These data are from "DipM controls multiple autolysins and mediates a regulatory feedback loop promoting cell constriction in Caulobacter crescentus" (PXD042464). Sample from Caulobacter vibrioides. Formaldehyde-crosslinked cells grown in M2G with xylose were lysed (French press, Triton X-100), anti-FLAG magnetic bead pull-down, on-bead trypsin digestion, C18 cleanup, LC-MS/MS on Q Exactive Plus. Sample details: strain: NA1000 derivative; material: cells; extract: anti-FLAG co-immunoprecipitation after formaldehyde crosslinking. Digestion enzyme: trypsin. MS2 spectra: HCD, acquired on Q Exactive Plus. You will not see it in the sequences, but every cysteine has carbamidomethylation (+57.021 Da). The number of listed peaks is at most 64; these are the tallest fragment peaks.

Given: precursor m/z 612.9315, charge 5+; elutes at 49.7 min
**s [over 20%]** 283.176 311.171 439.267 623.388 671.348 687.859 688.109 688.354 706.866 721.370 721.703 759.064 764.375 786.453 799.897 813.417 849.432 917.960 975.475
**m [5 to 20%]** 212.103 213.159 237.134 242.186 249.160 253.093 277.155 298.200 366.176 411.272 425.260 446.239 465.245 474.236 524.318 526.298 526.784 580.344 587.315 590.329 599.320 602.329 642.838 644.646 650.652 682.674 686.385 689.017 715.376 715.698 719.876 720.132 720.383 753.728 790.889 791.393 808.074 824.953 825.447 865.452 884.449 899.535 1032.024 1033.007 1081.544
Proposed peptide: ALKPGGVYLVLDHVADAGSGLRDTETLHR (very high, 99%)
Elemental formula: C134H218N40O42 | Monoisotopic mass: 3059.6152 Da | From protein: Methyltransferase (CCNA_01415, A0A0H3C813) | Position in protein: 181-209 | Observed mass: 3059.621 Da | Order not shown by the fragments: A1-P4, G20-T26, L27-R29
Fragment ions: 212.10 [int(PGG)] | 213.16 [int(LV)] | 237.13 [int(HV)] | 242.19 [int(LK)] | 249.16 [int(YL-CO)] | 253.09 [int(DH)] | 277.16 [int(YL)] | 283.18 [int(KPG)] | 311.17 [int(PGGV)] | 366.18 [int(LDH)] | 425.26 [y3] | 465.25 [int(VLDH)] | 474.24 [int(PGGVY)] | 524.32 [b6] | 587.32 [int(PGGVYL)] | 599.32 [y10(2+)] | 623.39 [b7] | 642.84 [y11(2+)] | 650.65 [y18(3+)] | 671.35 [y12(2+)] | 688.35 [y19(3+)] | 706.87 [y13(2+)] | 721.37 [y20(3+)] | 721.70 [y20(3+)+i] | 759.06 [y21(3+)] | 764.38 [y14(2+)] | 786.45 [b8] | 790.89 [y15-H2O(2+)] | 791.39 [y15-NH3(2+)] | 799.90 [y15(2+)] | 813.42 [y22(3+)] | 824.95 [b16(2+)] | 849.43 [y16(2+)] | 865.45 [y24(3+)] | 884.45 [y25(3+)] | 899.54 [b9] | 917.96 [y17(2+)] | 975.48 [y18(2+)] | 1032.02 [y19(2+)] | 1081.54 [y20(2+)]